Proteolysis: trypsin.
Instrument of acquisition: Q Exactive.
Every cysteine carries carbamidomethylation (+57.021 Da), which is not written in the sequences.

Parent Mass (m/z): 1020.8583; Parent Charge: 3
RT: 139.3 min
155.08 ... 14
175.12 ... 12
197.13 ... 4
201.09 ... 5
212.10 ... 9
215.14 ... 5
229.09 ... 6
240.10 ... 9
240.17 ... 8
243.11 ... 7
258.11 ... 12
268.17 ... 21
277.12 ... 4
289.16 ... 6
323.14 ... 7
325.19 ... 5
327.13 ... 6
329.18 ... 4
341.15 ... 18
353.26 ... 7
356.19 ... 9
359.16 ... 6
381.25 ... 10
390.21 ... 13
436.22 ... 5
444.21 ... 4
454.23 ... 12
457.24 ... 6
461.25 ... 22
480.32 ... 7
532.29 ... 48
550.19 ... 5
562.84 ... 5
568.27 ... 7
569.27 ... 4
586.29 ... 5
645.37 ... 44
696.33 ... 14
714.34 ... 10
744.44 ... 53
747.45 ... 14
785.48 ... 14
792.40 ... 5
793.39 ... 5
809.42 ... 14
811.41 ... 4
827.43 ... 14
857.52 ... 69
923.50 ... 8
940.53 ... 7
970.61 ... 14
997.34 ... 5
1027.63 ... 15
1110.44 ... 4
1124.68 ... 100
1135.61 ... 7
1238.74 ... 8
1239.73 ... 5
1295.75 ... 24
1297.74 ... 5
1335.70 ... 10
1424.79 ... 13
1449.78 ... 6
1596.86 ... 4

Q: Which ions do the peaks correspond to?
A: 175.12 [y1 +R]; 289.16 [y2 +N]; 390.21 [y3 +T]; 461.25 [y4 +A]; 532.29 [y5 +A]; 645.37 [y6 +I]; 744.44 [y7 +V]; 857.52 [y8 +I]; 970.61 [y9 +I]; 1027.63 [y10 +G]; 1124.68 [y11 +P]; 562.84 [y11 2+]; 1295.75 [y13 +GN]; 1424.79 [y14 +E]; 258.11 [b2 +EQ]; 359.16 [b3 +T]; 714.34 [b6 +LNQ]; 827.43 [b7 +I]; 240.10 [b2-H2O]; 341.15 [b3-H2O]; 454.23 [b4-H2O]; 568.27 [b5-H2O]; 696.33 [b6-H2O]; 809.42 [b7-H2O]; 155.08 [int PG]; 197.13 [int TL-H2O]; 212.10 [int NP]; 215.14 [int TL]; 243.11 [int NQ]; 268.17 [int PGI]; 277.12 [int FE]; 329.18 [int TLN]; 356.19 [int LNQ]; 381.25 [int PGII]; 457.24 [int QTLN]; 480.32 [int PGIIV]

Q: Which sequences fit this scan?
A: EQTLNQILTEM[Oxidation]DGFEGNPGIIVIAATNR (confident, 99%)

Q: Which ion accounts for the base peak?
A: That's y11 at m/z 1124.68, in other words the last 11 residues (PGIIVIAATNR), charge 1+.